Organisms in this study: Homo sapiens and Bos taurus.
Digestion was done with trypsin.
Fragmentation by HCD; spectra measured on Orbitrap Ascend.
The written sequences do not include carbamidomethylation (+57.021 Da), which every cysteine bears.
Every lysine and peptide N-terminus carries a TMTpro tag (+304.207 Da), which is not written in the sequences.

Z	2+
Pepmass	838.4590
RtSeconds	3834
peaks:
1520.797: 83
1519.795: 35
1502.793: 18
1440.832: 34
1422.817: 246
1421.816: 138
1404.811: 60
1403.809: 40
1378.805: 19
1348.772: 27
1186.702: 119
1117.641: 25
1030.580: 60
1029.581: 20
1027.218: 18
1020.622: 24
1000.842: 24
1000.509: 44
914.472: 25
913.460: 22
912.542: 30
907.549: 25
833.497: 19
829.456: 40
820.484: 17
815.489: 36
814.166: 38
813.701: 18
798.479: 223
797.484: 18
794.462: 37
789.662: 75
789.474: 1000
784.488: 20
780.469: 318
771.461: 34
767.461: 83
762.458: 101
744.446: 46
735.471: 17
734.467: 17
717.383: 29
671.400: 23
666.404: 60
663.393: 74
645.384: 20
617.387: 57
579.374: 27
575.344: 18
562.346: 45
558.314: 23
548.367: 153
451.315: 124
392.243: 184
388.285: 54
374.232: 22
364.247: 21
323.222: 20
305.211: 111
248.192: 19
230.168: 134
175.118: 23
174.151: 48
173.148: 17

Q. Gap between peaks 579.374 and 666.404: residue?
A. The spacing comes out at 87.030. That corresponds to serine (S), residue mass 87.032.

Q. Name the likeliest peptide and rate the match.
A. SPS[Phospho]LLQSGAK
Reliability: 95%
Competing matches: n/a

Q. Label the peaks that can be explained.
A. {"whole tag": 305.211, "a1": 364.247, "b1": 392.243, "y1": 451.315, "b3-98": 558.314, "y3-17": 562.346, "y3": 579.374, "y4": 666.404, "b4-98": 671.400, "b5-98": 784.488, "p-98(2+)": 789.474, "y5": 794.462, "p-18(2+)": 829.456, "y6": 907.549, "b6-98": 912.542, "y7": 1020.622, "y9-98": 1186.702}

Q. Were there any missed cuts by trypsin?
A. None present.

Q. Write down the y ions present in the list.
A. y1, y3, y4, y5, y6 and y7.

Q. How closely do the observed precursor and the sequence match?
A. Expected m/z 838.4674; deviation -10.0 ppm.

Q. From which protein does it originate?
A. Myb-binding protein 1A (MYBBP1A, Q9BQG0, Homo sapiens), residues 1308 to 1317; it is shared, with other genes numbering 1.